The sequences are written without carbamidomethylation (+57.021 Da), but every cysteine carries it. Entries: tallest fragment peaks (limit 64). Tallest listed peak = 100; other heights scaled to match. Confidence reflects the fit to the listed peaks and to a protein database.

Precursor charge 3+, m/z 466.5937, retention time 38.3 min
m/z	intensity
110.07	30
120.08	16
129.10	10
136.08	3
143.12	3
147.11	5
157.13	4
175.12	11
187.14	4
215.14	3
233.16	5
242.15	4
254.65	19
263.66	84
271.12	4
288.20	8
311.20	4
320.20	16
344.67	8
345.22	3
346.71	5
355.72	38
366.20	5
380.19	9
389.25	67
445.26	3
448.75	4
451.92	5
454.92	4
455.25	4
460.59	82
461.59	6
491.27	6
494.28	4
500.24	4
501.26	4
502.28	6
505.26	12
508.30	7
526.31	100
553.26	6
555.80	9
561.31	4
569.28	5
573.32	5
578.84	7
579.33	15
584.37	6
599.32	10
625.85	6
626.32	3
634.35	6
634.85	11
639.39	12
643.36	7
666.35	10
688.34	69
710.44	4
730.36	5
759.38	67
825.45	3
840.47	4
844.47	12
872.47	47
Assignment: MRTLADALHTLR, probability 99%
Molecular formula: C59H104N20O17S
Precursor error: -1.2 ppm
Intensity explained: 77%
Cleavages seen: 8 of 11
Fragment assignments:
110.07	immonium H
175.12	y1
187.14	int TL-CO
215.14	int TL
254.65	y4-H2O^2
263.66	y4^2
271.12	b2-NH3
288.20	y2
311.20	y5-H2O^2
320.20	y5^2
344.67	b6^2
346.71	y6-H2O^2
355.72	y6^2
380.19	b7^2
389.25	y3
448.75	y8^2
460.59	p-H2O^3
502.28	b4
505.26	b9^2
508.30	y4-H2O
526.31	y4
573.32	b5
639.39	y5
688.34	b6
759.38	b7
825.45	y7
844.47	a8
872.47	b8

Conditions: Experimental condition: run type: standard. For these spectra the fragmentation method was HCD. Material: synthetic peptides.